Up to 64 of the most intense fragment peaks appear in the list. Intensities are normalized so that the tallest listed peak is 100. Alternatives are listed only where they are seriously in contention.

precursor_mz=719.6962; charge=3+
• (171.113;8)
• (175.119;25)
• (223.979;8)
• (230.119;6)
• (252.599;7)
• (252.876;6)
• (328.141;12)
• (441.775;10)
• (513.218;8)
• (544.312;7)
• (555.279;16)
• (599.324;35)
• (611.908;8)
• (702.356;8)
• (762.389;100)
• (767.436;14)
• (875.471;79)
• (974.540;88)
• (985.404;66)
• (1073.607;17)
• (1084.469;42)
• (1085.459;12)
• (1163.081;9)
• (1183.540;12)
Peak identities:
* 175.119 = y1
* 328.141 = b2
* 513.218 = b4
* 599.324 = y5
* 762.389 = y6
* 875.471 = y7
* 974.540 = y8
* 985.404 = b8
* 1073.607 = y9
* 1084.469 = b9
* 1183.540 = b10
Best candidate: (+43.01)-FHGQEVEDVVVLYSHTVR
ID confidence: strong
Close rivals: none close
Formula: C96H145N27O30; Monoisotopic mass: 2156.0651 Da; Error: +0.8 ppm; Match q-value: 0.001; From protein: Uncharacterized protein (NVIE_024610, A0A060HJI5); Position in protein: 15-32; Species: Nitrososphaera viennensis; Precursor neutral mass: 2156.067 Da

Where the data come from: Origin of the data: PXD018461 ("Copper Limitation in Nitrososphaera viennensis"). The sample was sourced from Nitrososphaera viennensis EN76. Digestion enzyme: trypsin. Instrument used: Q Exactive Plus. The peak lists were processed by MaxQuant, which moves fragments of known charge to their 1+ m/z.